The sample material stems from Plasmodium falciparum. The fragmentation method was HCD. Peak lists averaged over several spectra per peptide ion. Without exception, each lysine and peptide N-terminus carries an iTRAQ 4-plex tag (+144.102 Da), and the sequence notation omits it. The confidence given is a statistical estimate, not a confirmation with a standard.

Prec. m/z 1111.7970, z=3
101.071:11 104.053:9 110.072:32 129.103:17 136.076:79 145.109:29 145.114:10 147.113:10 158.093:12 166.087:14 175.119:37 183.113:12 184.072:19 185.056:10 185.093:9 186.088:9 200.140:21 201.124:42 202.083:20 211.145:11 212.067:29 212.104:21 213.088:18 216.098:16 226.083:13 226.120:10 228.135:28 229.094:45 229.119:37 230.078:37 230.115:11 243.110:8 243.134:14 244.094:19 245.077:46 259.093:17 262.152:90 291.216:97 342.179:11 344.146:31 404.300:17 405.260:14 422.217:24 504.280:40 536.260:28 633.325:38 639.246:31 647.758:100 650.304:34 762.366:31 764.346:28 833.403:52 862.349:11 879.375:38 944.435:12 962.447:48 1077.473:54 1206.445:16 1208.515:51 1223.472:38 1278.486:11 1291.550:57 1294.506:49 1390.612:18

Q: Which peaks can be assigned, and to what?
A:
y2	262.152
imm. Y	136.076
y11-CH4SO	1291.550
y9	1077.473
y7	833.403
y10	1208.515
b10	1294.506
y8	962.447
int(DE)	245.077
int(NN)	229.094
int(ID-CO)	201.124
y4	504.280
y5	633.325
b6	879.375
b9	1223.472
y1	175.119
int(ID)	229.119
int(ND)	230.078
b4	650.304
int(DID)	344.146
y6	762.366
intact tag	145.109
b3	536.260
b5	764.346
b2	422.217
int(ND-CO)	202.083
y12-CH4SO	1390.612
int(EE)	259.093
b9-NH3	1206.445
int(EL)	243.134
y1-NH3	158.093
y8-H2O	944.435
b6-NH3	862.349
imm. M	104.053
int(NA)	186.088

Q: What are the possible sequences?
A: {"YNNNNDDDNAIDIDEVM[Oxidation]MDEAEELESR": "high", "YNNNNDDDNAIDIDEVMM[Oxidation]DEAEELESR": "very low"}

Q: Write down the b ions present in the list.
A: b2, b3, b4, b5, b6, b9 and b10.

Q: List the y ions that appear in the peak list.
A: y1, y2, y4, y5, y6, y7, y8, y9 and y10.